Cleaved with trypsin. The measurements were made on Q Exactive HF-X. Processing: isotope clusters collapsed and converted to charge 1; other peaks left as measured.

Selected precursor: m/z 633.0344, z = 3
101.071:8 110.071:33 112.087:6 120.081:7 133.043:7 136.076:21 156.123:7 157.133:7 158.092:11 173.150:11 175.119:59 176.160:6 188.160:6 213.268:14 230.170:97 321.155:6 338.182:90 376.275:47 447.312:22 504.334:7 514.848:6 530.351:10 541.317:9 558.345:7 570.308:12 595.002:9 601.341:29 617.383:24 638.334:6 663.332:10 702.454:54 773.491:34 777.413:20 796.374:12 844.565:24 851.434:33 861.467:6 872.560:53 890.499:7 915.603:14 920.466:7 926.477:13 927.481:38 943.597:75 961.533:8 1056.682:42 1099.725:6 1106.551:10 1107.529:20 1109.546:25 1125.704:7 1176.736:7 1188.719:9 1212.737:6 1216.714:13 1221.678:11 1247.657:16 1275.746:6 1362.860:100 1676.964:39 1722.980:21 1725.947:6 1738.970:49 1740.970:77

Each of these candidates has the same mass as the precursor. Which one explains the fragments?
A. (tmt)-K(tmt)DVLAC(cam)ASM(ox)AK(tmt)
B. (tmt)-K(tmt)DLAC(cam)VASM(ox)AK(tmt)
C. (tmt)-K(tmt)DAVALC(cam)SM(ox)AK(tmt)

Which one? C, (tmt)-K(tmt)DAVALC(cam)SM(ox)AK(tmt). A count of matched b and y ions gives 4 for A, 4 for B and 8 for C.

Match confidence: 99%
Peak assignments: Imm-C(cam) 133.043, intact tag 230.170, y1 376.275, y2 447.312, y3-64 530.351, y4-64 617.383, b2 702.454, b3 773.491, y5-64 777.413, a4 844.565, b4 872.560, y6-64 890.499, a5 915.603, b5 943.597, y7-64 961.533, b6 1056.682, a7 1188.719, b7 1216.714